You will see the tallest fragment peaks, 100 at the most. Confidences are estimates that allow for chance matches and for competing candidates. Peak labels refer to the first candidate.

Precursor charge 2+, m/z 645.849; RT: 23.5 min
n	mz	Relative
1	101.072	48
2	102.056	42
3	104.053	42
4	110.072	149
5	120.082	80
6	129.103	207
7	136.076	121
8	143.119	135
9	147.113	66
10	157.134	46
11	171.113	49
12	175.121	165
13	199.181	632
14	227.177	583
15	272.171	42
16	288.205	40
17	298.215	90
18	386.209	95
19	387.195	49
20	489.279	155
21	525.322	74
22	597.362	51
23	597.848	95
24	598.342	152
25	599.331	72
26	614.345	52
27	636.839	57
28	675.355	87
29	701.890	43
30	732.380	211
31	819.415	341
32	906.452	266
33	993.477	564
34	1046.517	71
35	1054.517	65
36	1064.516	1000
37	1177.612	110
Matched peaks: 175.121 y1 +R, 489.279 y5, 675.355 y6 +W, 732.380 y7 +G, 819.415 y8 +S, 906.452 y9 +S, 993.477 y10 +S, 1064.516 y11 +A, 1177.612 y12 +L, 227.177 b2 +IL, 298.215 b3 +A, 1046.517 y11-H2O, 199.181 a2, 636.839 parent-H2O^2
Assignment: ILASSSGWATAAR, near certain
Molecular formula: C56H91N17O18
Intensity explained: 70%
Protein: Nicotinate phosphoribosyltransferase (SAMN02745219_02873, A0A1M6KG07)
Position in protein: 123-135
Specificity: one end was not made by the enzyme
Residues whose order the peaks leave open: A9-A12

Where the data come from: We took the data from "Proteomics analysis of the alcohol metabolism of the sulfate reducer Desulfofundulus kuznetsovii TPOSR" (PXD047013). Sample organism: Desulfofundulus sp. TPOSR. Sample conditions: strain: TPOSR (DSM 110707); genome: GCF_011393055.1; material: cells; treatment: lactate (20 mM) as electron donor; time: mid-exponential phase. Enzymatic digestion was performed using trypsin. The peptide ions were fragmented by HCD; the mass spectrometer was Orbitrap Exploris 480.